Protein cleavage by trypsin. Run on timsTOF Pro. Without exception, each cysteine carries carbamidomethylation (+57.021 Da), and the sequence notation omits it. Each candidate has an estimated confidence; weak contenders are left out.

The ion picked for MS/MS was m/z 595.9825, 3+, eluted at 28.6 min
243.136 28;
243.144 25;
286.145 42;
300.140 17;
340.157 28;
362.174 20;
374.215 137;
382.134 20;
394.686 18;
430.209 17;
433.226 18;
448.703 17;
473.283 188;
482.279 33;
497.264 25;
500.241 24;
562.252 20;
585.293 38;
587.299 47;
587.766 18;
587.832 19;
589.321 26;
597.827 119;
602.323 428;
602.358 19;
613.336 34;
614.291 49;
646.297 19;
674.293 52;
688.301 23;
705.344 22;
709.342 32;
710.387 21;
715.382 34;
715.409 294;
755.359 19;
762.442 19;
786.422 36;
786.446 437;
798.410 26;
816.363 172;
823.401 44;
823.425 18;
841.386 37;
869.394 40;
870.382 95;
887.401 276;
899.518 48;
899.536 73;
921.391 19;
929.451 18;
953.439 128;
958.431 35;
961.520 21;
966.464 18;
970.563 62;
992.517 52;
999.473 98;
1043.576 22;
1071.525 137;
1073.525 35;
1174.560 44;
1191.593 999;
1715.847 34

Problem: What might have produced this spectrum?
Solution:
#1 AAMNKGDQALALEVAQR, probability 99%

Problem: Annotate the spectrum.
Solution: {"243.144": "internal-NK", "374.215": "y3", "473.283": "y4", "585.293": "y5-NH3", "602.323": "y5", "688.301": "b7", "715.409": "y6", "786.446": "y7", "816.363": "b8", "869.394": "b9-H2O", "870.382": "b9-NH3", "887.401": "b9", "899.536": "y8", "970.563": "y9", "1071.525": "b11"}

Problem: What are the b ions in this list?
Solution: b7, b8, b9 and b11.